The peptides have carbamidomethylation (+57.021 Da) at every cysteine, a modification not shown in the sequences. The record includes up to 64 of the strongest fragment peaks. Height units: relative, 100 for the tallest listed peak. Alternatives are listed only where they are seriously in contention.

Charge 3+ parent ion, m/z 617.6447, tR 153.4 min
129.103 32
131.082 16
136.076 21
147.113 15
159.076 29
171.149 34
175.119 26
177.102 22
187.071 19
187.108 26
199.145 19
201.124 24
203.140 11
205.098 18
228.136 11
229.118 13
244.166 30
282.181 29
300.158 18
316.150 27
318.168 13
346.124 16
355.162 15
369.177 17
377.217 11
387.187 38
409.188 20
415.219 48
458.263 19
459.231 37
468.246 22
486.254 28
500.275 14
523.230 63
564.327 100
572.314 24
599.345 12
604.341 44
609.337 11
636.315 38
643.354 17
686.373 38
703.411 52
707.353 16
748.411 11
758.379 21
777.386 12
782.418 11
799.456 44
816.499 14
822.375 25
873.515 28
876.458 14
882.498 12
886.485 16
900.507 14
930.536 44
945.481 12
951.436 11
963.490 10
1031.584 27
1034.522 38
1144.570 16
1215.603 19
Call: KLLTDDITEDALNSM(+15.99)R (confidence 99%)
Calculated mass: 1849.9091 Da
Share of listed intensity explained: 31%
Cleavages seen: 9 of 15
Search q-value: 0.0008
Precursor neutral mass: 1849.912 Da
Peptide ends: one end was not made by the enzyme
Order not shown by the fragments: K1-D6, S14-M15
Explained peaks:
175.119: y1
409.188: y3
205.098: y3 2+
523.230: y4
636.315: y5
707.353: y6
822.375: y7
686.373: b6
799.456: b7
900.507: b8
1144.570: b10
1215.603: b11
459.231: y4-CH4SO
572.314: y5-CH4SO
643.354: y6-CH4SO
758.379: y7-CH4SO
882.498: b8-H2O
300.158: int DAL
346.124: int TED

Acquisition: Recorded for this sample: organism: Synechococcus; treatment: cyanophage infection. Proteins were digested with trypsin. Data were collected with HCD fragmentation on Q Exactive.